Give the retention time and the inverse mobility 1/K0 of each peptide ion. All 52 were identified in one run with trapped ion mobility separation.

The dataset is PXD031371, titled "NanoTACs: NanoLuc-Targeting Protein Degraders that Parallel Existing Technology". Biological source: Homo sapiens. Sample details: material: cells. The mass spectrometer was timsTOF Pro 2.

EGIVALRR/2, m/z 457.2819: 40.2 min, 1/K0 0.804
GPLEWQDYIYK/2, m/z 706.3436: 93.2 min, 1/K0 0.975
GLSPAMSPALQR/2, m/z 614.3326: 59.5 min, 1/K0 0.891
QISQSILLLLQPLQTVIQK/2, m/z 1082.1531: 116.2 min, 1/K0 1.238
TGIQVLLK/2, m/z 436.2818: 64.8 min, 1/K0 0.763
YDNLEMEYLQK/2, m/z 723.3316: 75.1 min, 1/K0 0.966
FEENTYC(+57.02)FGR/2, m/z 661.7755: 59.9 min, 1/K0 0.912
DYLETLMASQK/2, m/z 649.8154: 87.8 min, 1/K0 0.945
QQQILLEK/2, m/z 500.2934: 45.7 min, 1/K0 0.858
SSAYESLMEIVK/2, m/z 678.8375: 94.3 min, 1/K0 0.953
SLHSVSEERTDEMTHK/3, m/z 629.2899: 34.9 min, 1/K0 0.850
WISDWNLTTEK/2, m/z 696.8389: 87.0 min, 1/K0 0.954
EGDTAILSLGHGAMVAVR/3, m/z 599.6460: 85.0 min, 1/K0 0.881
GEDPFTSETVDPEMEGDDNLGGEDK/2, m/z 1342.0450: 87.6 min, 1/K0 1.295
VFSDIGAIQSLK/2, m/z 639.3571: 82.7 min, 1/K0 0.938
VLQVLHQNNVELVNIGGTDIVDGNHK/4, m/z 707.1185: 88.3 min, 1/K0 0.956
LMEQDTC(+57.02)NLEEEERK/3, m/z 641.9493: 48.9 min, 1/K0 0.863
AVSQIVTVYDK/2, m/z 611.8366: 60.6 min, 1/K0 0.902
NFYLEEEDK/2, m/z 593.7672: 57.1 min, 1/K0 0.883
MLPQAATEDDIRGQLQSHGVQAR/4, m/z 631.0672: 71.3 min, 1/K0 0.898
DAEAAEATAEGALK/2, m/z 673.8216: 61.3 min, 1/K0 0.946
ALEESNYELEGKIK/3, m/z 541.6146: 56.8 min, 1/K0 0.814
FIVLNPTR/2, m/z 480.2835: 64.2 min, 1/K0 0.843
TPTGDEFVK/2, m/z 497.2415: 43.2 min, 1/K0 0.820
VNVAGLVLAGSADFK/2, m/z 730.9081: 97.0 min, 1/K0 1.076
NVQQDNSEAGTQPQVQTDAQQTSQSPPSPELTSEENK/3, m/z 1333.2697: 63.7 min, 1/K0 1.158
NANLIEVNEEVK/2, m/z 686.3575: 62.2 min, 1/K0 0.947
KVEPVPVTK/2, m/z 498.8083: 15.1 min, 1/K0 0.798
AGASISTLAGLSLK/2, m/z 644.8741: 86.3 min, 1/K0 0.959
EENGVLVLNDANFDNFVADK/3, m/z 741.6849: 100.6 min, 1/K0 0.889
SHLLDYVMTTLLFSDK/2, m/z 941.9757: 112.1 min, 1/K0 1.138
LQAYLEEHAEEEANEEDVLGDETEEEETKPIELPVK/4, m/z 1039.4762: 93.2 min, 1/K0 1.127
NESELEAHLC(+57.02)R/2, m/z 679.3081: 45.6 min, 1/K0 0.958
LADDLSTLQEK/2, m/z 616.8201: 59.3 min, 1/K0 0.891
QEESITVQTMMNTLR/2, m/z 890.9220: 93.7 min, 1/K0 1.071
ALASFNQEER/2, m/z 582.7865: 45.6 min, 1/K0 0.870
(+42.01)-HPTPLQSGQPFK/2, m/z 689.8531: 61.5 min, 1/K0 0.938
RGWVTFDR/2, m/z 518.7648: 53.3 min, 1/K0 0.828
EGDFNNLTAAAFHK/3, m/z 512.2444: 69.3 min, 1/K0 0.807
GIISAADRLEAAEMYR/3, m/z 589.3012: 83.1 min, 1/K0 0.867
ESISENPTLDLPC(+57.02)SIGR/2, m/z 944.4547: 86.6 min, 1/K0 1.101
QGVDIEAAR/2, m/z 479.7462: 42.2 min, 1/K0 0.782
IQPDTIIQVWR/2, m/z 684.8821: 92.4 min, 1/K0 0.945
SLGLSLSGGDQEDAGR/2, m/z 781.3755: 65.5 min, 1/K0 1.008
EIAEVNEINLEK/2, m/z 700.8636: 69.4 min, 1/K0 0.961
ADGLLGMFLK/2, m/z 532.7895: 103.9 min, 1/K0 0.863
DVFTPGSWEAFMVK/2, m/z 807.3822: 107.4 min, 1/K0 1.025
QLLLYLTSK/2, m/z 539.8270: 81.5 min, 1/K0 0.869
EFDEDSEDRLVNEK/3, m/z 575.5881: 54.5 min, 1/K0 0.844
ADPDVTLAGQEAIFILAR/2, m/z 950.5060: 107.4 min, 1/K0 1.125
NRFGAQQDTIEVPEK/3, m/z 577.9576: 53.2 min, 1/K0 0.800
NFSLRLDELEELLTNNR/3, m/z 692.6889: 109.2 min, 1/K0 0.863